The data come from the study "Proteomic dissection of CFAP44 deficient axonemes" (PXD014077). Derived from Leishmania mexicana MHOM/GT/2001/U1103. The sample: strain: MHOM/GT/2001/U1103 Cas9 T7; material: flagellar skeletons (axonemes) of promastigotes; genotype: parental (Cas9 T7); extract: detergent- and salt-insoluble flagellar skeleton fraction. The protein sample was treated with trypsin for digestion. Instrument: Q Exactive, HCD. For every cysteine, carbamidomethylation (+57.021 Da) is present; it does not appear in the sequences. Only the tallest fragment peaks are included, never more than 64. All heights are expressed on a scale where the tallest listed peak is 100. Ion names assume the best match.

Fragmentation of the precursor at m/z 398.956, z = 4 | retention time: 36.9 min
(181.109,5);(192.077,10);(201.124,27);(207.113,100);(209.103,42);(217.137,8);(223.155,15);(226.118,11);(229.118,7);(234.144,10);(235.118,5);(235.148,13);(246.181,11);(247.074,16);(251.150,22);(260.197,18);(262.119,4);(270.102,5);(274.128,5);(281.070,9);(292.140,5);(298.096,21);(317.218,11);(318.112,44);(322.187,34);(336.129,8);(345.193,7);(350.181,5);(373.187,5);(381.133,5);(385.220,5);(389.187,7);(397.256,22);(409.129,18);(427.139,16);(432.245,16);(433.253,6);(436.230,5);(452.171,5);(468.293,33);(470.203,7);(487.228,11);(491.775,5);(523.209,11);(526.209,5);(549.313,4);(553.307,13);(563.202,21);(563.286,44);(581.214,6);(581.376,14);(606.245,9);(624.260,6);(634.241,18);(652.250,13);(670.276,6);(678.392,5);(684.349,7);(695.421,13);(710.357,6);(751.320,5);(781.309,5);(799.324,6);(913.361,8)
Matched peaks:
260.197  y(2) +LK
397.256  y(3) +H
468.293  y(4) +A
581.376  y(5) +I
695.421  y(6) +N
229.118  b(2) +VE
526.209  b(4) +CH
751.320  b(7) +PGA
678.392  y(6)-NH3
201.124  a(2)
Peptide candidates:
* VECHPGAFNIAHLK | 0.99
Modified residues: only the fixed ones
Molecular formula: C71H109N21O19S
Calculated mass: 1591.7929 Da
Bonds covered: 8 of 13
Order taken from the database: V1-E2, C3-H4, P5-A7, L13-K14